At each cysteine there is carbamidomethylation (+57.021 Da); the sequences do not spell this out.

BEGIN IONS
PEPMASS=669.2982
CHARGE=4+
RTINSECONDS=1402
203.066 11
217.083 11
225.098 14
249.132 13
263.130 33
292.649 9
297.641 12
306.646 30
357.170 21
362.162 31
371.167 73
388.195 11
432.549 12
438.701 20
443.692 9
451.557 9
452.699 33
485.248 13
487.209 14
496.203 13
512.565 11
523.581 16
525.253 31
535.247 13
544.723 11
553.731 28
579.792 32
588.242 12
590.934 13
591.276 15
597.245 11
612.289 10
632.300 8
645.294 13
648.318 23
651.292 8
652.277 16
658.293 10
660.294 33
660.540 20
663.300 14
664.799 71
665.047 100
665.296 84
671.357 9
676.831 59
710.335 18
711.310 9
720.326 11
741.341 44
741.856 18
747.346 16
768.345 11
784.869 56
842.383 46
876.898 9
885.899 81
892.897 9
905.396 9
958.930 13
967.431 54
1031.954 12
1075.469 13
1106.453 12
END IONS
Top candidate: RSSGHSEYSDSEGHSGFSQRPHSR
Certainty: 0.90
Chemical formula: C108H160N40O41
Calculated mass: 2673.1665 Da
Error: -1.0 ppm
Matched intensity: 73%
Cleavages seen: 11 of 23
Order not shown by the fragments: R1-G4, S15-R24
Ion assignments: [(203.066, "internal SD"), (217.083, "internal SE"), (225.098, "internal HS"), (263.130, "b5(2+)"), (297.641, "b6-18(2+)"), (306.646, "b6(2+)"), (362.162, "b7-18(2+)"), (371.167, "b7(2+)"), (388.195, "b4"), (432.549, "y11(3+)"), (443.692, "b8-18(2+)"), (451.557, "y12(3+)"), (452.699, "b8(2+)"), (487.209, "b9-18(2+)"), (523.581, "y14(3+)"), (525.253, "b5"), (544.723, "b10-18(2+)"), (553.731, "b10(2+)"), (579.792, "y10(2+)"), (588.242, "b11-18(2+)"), (590.934, "y16(3+)"), (597.245, "b11(2+)"), (612.289, "b6"), (645.294, "y17(3+)"), (648.318, "y11(2+)"), (664.799, "precursor-18(4+)"), (665.047, "precursor-17(4+)"), (665.296, "precursor-17(4+) iso1"), (676.831, "y12(2+)"), (784.869, "y14(2+)"), (842.383, "y15(2+)"), (876.898, "y16-18(2+)"), (885.899, "y16(2+)"), (967.431, "y17(2+)"), (1031.954, "y18(2+)"), (1075.469, "y19(2+)"), (1106.453, "b10")]

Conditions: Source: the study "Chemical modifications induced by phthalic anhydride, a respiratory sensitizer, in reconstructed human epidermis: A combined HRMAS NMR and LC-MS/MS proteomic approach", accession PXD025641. The origin of the sample is Homo sapiens. Digestion enzyme: trypsin. Instrument of acquisition: Q Exactive HF.